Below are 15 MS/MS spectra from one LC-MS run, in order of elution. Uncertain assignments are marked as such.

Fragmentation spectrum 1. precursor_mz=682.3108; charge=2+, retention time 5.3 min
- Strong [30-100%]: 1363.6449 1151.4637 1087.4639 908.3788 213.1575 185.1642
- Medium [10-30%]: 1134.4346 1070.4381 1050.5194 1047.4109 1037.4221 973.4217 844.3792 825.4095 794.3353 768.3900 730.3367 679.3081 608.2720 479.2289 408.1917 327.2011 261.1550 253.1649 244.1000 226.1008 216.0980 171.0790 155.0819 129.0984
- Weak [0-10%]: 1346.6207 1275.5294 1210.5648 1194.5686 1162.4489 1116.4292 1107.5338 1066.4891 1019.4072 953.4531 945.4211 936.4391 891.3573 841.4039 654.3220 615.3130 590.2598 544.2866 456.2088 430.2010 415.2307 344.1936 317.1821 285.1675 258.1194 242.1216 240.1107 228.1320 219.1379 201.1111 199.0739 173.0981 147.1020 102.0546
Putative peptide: VINENDAEAM(ox)NK
Confidence: secure
Fragment matches: immonium E 102.0546, a2 185.1642, b2 213.1575, y2 261.1550, b3 327.2011, y3-CH4SO 344.1936, y3 408.1917, y4-CH4SO 415.2307, y4 479.2289, y5-H2O 590.2598, y5 608.2720, y6-CH4SO 615.3130, y6 679.3081, y7-CH4SO 730.3367, y7 794.3353, y8-CH4SO 844.3792, y8-NH3 891.3573, y8 908.3788, y9-CH4SO 973.4217, y9-H2O 1019.4072, y9 1037.4221, y10-CH4SO 1087.4639, y10-NH3 1134.4346, y10 1151.4637

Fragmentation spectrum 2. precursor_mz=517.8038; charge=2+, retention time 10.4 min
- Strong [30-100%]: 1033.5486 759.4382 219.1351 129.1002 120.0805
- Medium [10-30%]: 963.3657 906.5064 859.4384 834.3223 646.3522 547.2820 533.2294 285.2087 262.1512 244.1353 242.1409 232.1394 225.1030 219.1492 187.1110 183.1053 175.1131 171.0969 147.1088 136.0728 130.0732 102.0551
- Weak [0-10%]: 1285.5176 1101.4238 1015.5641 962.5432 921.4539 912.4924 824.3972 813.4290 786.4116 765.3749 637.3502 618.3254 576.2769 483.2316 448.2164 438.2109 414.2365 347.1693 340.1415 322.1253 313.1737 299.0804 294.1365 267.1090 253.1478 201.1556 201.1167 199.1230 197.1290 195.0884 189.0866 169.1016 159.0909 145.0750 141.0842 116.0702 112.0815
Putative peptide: KFIVVADSR
Confidence: secure
Fragment matches: immonium F 120.0805, y2 262.1512, y4 448.2164, y5 547.2820, y6 646.3522, y7 759.4382, y8 906.5064

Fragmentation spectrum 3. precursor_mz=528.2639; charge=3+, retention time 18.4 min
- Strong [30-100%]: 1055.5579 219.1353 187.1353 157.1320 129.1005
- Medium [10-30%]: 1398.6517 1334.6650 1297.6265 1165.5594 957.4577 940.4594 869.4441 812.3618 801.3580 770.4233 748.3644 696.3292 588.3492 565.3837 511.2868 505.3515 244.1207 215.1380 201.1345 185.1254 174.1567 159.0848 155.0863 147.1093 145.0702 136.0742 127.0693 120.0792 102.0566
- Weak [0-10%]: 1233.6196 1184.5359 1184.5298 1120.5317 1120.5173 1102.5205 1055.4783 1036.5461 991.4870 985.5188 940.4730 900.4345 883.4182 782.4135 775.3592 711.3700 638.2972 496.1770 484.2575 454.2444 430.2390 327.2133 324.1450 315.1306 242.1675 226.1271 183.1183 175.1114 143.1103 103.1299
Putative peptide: AITLEDKFENM(ox)GAK
Confidence: probable
Fragment matches: immonium E 102.0566, immonium F 120.0792, a2 157.1320, b2 185.1254, y6-H2O^2 324.1450, y7-CH4SO 748.3644, y7 812.3618, y8 940.4594, y9-CH4SO 991.4870, y9 1055.4783, y10-CH4SO 1120.5317, y10 1184.5298, y11-CH4SO 1233.6196, y11 1297.6265, y12-CH4SO 1334.6650, y12 1398.6517

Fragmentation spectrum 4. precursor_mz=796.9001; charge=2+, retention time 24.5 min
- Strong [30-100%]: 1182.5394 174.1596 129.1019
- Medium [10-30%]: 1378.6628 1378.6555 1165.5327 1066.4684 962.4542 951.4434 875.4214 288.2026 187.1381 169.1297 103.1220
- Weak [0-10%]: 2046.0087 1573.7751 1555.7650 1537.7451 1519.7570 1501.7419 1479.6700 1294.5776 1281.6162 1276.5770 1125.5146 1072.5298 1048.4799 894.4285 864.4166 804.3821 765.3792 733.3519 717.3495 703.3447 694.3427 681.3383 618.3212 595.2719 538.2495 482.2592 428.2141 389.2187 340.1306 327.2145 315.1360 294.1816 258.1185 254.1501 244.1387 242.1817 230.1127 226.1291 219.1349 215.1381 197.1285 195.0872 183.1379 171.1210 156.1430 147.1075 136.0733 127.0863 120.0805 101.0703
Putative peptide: TIPVGYSAADNTDLR
Confidence: secure
Fragment matches: immonium Y 136.0733, b2-H2O 197.1285, b2 215.1381, int(SAA) 230.1127, int(PVG) 254.1501, y2 288.2026, b3-H2O 294.1816, y5 618.3212, y6 733.3519, y7 804.3821, y8 875.4214, y9 962.4542, y10 1125.5146, y11 1182.5394, y12 1281.6162, y13 1378.6628

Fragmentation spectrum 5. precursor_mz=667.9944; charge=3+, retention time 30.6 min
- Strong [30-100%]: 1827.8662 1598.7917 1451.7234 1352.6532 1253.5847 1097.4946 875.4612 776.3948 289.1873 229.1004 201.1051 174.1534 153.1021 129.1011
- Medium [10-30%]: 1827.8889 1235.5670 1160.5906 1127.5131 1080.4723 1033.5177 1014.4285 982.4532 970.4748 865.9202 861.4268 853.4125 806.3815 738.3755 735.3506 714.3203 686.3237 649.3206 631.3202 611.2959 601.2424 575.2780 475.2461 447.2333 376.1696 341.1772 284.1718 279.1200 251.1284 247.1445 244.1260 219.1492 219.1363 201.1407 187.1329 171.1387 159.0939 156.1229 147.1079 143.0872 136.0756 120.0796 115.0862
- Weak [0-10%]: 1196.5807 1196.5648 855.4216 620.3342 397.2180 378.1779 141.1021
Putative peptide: YEHGNIQDGLVSEYLHK
Confidence: probable
Fragment matches: y1-H2O 129.1011, immonium Y 136.0756, y2 284.1718, b5 601.2424, a6 686.3237, b6 714.3203, y6 776.3948, y7 875.4612, b9 1014.4285, b10 1127.5131, y10 1160.5906

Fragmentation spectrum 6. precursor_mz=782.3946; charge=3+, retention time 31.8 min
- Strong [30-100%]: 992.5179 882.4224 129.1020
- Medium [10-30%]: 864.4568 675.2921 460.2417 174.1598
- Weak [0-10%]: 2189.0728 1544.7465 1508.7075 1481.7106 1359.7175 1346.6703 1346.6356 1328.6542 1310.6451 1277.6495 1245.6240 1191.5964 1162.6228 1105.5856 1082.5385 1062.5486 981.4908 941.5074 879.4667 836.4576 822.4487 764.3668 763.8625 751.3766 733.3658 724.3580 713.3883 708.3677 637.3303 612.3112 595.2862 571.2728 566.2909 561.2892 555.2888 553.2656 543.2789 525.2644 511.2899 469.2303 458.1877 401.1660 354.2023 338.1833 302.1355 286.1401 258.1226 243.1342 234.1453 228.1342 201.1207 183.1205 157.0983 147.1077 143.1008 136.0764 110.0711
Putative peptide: GVAADLSHIPTNSTVTGYTPESK
Confidence: secure
Fragment matches: immonium H 110.0711, a2 129.1020, immonium Y 136.0764, b2 157.0983, b3 228.1342, y2 234.1453, int(LSH) 338.1833, y4 460.2417, y5-H2O 543.2789, y5 561.2892, y6 724.3580, b8-H2O 733.3658, b8 751.3766, b9 864.4568, y8 882.4224, y9 981.4908, b11 1062.5486, y10 1082.5385, b13-H2O 1245.6240, b14-H2O 1346.6703, y14 1481.7106, y21 2189.0728

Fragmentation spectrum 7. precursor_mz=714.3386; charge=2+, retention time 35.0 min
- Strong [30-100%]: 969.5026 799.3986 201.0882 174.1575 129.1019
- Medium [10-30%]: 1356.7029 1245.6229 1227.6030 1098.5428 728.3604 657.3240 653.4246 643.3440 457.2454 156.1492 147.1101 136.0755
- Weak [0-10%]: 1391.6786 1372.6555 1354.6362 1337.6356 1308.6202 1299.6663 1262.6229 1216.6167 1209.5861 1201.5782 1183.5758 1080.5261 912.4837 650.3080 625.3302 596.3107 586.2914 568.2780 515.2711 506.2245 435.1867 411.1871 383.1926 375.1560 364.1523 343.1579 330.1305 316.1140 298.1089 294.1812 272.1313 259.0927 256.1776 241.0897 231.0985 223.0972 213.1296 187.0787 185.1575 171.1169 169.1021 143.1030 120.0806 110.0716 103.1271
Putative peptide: AEEEGIAAAEYFK
Confidence: secure
Fragment matches: immonium F 120.0806, y1-H2O 129.1019, immonium Y 136.0755, y1 147.1101, b2 201.0882, int(EE-CO) 231.0985, int(EE) 259.0927, y2 294.1812, int(EEG) 316.1140, b3 330.1305, int(AEY) 364.1523, int(AAEY) 435.1867, y3 457.2454, y4-H2O 568.2780, y4 586.2914, y5 657.3240, y6 728.3604, y7 799.3986, y8 912.4837, y9 969.5026, y10-H2O 1080.5261, y10 1098.5428, y11-H2O 1209.5861

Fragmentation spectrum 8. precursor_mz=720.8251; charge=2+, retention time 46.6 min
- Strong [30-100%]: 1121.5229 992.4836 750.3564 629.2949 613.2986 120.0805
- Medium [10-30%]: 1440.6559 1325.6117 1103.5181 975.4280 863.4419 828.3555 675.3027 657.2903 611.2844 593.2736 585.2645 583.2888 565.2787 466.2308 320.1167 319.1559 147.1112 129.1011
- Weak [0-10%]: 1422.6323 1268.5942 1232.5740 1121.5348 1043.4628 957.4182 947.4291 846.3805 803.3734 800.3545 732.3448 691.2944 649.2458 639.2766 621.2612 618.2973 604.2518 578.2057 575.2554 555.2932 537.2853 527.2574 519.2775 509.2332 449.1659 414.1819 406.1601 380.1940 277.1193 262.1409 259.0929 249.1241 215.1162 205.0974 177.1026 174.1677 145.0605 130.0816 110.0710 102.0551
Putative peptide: DGFEEIHFFGDK
Confidence: secure
Fragment matches: immonium E 102.0551, immonium H 110.0710, immonium F 120.0805, y1-H2O 129.1011, a2 145.0605, y1 147.1112, int(GF-CO) 177.1026, int(GF) 205.0974, int(FE-CO) 249.1241, int(EE) 259.0929, y2 262.1409, int(FE) 277.1193, y3 319.1559, int(EIH) 380.1940, int(FEE) 406.1601, b4 449.1659, y4 466.2308, int(EEIH) 509.2332, int(EIHF) 527.2574, b5 578.2057, y5 613.2986, b6 691.2944, y6-H2O 732.3448, y6 750.3564, a7 800.3545, b7 828.3555, y7 863.4419, a8 947.4291, b8-H2O 957.4182, b8 975.4280, y8 992.4836, y9-H2O 1103.5181, y9 1121.5229, y10 1268.5942, y11 1325.6117

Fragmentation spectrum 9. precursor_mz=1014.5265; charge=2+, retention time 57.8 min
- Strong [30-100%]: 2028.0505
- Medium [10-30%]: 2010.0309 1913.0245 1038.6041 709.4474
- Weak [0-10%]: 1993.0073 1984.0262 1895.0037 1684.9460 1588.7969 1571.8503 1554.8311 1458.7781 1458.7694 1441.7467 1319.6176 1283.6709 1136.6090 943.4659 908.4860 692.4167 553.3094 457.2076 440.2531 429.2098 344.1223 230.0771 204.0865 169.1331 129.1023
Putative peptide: DNNLLGTFDLTDIRPAPR
Confidence: probable
Fragment matches: b2 230.0771, b3 344.1223, a4 429.2098, b4 457.2076, y6-NH3 692.4167, y6 709.4474, y8-NH3 908.4860, y9 1038.6041, y10-NH3 1136.6090, y11-NH3 1283.6709, b12 1319.6176, y13-NH3 1441.7467, y13 1458.7694, y14-NH3 1554.8311, y14 1571.8503, b14 1588.7969, y15 1684.9460, y17-H2O 1895.0037, y17 1913.0245, p 2028.0505

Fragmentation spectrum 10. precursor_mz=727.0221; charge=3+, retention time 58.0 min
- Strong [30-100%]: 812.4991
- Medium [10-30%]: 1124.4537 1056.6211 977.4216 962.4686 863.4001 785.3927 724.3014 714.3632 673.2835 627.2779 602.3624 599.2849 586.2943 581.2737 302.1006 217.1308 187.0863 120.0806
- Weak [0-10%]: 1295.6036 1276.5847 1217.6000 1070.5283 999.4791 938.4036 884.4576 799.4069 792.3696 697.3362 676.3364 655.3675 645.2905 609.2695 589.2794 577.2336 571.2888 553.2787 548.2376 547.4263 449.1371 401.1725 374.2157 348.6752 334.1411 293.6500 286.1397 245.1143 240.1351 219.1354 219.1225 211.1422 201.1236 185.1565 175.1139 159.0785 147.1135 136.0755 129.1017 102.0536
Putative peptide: M(ox)LIGM(ox)VDAVFADVAQPDQAR
Confidence: secure
Fragment matches: immonium F 120.0806, int(VDA) 286.1397, y5^2 293.6500, int(FAD) 334.1411, y6-H2O^2 348.6752, b3 374.2157, y5 586.2943, y6-NH3 697.3362, y6 714.3632, y7 785.3927, b7 792.3696, b8-CH4SO 799.4069, b8 863.4001, y8 884.4576, b9 962.4686, y9 999.4791, y10 1070.5283, y11 1217.6000, b12 1295.6036

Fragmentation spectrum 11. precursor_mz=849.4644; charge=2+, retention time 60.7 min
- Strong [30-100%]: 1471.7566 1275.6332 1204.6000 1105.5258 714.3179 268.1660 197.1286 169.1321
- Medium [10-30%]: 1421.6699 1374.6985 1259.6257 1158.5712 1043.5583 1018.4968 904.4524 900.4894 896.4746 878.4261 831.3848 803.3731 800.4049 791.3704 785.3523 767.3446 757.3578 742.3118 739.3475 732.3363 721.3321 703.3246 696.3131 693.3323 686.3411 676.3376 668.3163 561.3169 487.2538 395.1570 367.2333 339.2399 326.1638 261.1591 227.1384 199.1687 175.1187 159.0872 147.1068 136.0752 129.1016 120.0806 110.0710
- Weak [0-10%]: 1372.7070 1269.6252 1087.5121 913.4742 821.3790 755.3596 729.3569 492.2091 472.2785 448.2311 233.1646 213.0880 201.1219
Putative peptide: LIPVAVSNLDDISWR
Confidence: secure
Fragment matches: y1 175.1187, int(PVA) 268.1660, int(PVAV) 367.2333, y3 448.2311, y4 561.3169, y5 676.3376, y6 791.3704, y7 904.4524, y8 1018.4968, y9-H2O 1087.5121, y9 1105.5258, y10 1204.6000, y11 1275.6332, y12 1374.6985, y13 1471.7566

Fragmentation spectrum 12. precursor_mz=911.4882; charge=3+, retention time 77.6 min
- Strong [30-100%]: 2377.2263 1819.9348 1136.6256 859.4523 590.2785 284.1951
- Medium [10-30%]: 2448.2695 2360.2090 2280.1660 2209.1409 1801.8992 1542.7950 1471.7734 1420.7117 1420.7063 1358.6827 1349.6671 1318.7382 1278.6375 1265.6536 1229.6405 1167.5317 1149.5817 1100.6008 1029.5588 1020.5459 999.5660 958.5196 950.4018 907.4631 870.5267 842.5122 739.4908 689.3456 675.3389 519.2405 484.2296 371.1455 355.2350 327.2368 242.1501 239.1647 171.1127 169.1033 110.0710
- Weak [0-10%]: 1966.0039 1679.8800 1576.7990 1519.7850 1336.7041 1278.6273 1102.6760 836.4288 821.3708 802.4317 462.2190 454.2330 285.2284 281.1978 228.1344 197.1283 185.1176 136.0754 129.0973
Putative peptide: IGLAPAGSVSVTHALEEAAVGLVAGGEEK
Confidence: secure
Fragment matches: immonium H 110.0710, b2 171.1127, int(AVG) 228.1344, int(GLA) 242.1501, b3 284.1951, a4 327.2368, b4 355.2350, y4 462.2190, y5 519.2405, y6 590.2785, y7 689.3456, y8 802.4317, y9 859.4523, y10 958.5196, y11 1029.5588, y12 1100.6008, y13 1229.6405, y14 1358.6827, y15 1471.7734, y16 1542.7950, y17 1679.8800, y25-H2O 2360.2090

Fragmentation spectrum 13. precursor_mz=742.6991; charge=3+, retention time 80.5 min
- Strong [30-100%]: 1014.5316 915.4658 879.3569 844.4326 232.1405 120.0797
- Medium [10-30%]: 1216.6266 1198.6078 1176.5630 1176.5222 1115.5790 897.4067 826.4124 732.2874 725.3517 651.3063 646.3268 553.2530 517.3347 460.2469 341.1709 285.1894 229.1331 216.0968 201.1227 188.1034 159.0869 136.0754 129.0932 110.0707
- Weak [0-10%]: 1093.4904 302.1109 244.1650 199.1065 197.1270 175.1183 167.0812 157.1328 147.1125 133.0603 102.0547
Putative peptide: DTNGSQFFITTVATPWLDGR
Confidence: uncertain
Other contenders: NTNGSQFFITTVATPWLDGR picked at isotope +1 - outside chance
Another sequence also explains some of the peaks.
Fragment matches under the best match: immonium F 120.0797, y1 175.1183, int(TN-CO) 188.1034, int(TP) 199.1065, int(TV) 201.1227, int(TN) 216.0968, y2 232.1405, y4 460.2469, y5 646.3268, b7-H2O 732.2874, y7-H2O 826.4124, y7 844.4326, b8-H2O 879.3569, y8 915.4658, y9 1014.5316, b10-H2O 1093.4904, y10 1115.5790, y11-H2O 1198.6078, y11 1216.6266

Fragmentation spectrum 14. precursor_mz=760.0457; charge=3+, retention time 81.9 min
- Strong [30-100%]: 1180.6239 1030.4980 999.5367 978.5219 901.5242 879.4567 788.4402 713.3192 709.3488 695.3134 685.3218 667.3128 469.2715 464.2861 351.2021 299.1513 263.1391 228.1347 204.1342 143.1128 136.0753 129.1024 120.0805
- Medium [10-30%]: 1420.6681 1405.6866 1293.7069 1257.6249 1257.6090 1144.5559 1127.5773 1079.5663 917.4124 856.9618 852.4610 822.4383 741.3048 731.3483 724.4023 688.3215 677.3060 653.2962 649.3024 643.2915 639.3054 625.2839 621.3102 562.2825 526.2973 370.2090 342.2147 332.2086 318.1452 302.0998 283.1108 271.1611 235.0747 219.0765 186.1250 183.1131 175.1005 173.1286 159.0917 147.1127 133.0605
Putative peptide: GVAAAGVISM(ox)YDQFQM(ox)ILFGK
Confidence: secure
Fragment matches: immonium F 120.0805, a2 129.1024, immonium Y 136.0753, y1 147.1127, y2-H2O 186.1250, y2 204.1342, b3 228.1347, a5 342.2147, y3 351.2021, b5 370.2090, y4 464.2861, b7 526.2973, y6 724.4023, y7 852.4610, y8 999.5367, y9 1127.5773, y11 1405.6866

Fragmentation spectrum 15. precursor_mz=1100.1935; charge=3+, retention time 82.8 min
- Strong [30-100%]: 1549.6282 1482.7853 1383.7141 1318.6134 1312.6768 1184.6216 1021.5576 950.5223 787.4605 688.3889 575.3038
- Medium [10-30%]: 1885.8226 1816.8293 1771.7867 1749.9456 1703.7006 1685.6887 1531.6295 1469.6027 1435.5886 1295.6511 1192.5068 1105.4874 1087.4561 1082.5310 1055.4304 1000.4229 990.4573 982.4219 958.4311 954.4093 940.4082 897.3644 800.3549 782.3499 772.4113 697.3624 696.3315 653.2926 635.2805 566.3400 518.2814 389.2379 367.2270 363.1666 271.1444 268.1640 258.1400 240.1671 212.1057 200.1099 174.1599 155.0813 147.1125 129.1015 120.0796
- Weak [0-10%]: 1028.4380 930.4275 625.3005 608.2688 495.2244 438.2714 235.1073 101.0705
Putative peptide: FSPYGTFGTM(ox)SGGENPGIVAQYAYVIGELEK
Confidence: secure
Fragment matches: immonium Q 101.0705, immonium F 120.0796, y1-H2O 129.1015, y1 147.1125, int(PG) 155.0813, b2 235.1073, int(PGI) 268.1640, int(AQY) 363.1666, y3 389.2379, int(PGIVA) 438.2714, b4 495.2244, y4 518.2814, y5 575.3038, a6 625.3005, b6-H2O 635.2805, b6 653.2926, y6 688.3889, b7-H2O 782.3499, y7 787.4605, b7 800.3549, y8 950.5223, b9 958.4311, y9 1021.5576, b10-H2O 1087.4561, y10 1184.6216, b11 1192.5068, y11-NH3 1295.6511, y11 1312.6768, y12 1383.7141, b14 1435.5886, y13 1482.7853, b15-H2O 1531.6295, b15 1549.6282, b17-H2O 1685.6887, b17 1703.7006, y16 1749.9456

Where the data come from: Peptides were generated by digestion with trypsin.